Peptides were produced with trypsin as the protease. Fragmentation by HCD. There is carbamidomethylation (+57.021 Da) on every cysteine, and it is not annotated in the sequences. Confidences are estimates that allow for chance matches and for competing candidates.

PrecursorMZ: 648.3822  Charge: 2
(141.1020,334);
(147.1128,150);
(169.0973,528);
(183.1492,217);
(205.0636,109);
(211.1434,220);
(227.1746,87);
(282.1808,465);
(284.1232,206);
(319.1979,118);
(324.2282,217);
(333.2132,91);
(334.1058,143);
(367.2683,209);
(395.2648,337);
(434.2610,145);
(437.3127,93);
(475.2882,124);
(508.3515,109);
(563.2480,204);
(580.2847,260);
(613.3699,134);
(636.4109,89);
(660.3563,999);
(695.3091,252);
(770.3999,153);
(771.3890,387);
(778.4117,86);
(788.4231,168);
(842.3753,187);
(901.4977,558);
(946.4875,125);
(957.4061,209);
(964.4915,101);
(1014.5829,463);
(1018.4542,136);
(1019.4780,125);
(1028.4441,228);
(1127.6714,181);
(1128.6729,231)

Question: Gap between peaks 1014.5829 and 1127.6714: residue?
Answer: The two peaks differ by 113.0885; this matches leucine or isoleucine (L/I), residue mass 113.0841.

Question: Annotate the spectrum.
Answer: 147.11 [y1] | 333.21 [y3] | 434.26 [y4] | 660.36 [y6] | 901.50 [y8] | 1014.58 [y9] | 1127.67 [y10] | 169.10 [b2] | 282.18 [b3] | 395.26 [b4] | 508.35 [b5] | 636.41 [b6] | 770.40 [y7-H2O] | 771.39 [y7-NH3] | 141.10 [a2] | 367.27 [a4] | 183.15 [internal PL-CO] | 211.14 [internal PL] | 227.17 [internal LL] | 324.23 [internal PLL] | 437.31 [internal PLLL] | 1128.67 [y10 iso1]

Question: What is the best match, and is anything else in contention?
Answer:
#1 APLLLQPETSVK [high, 99%]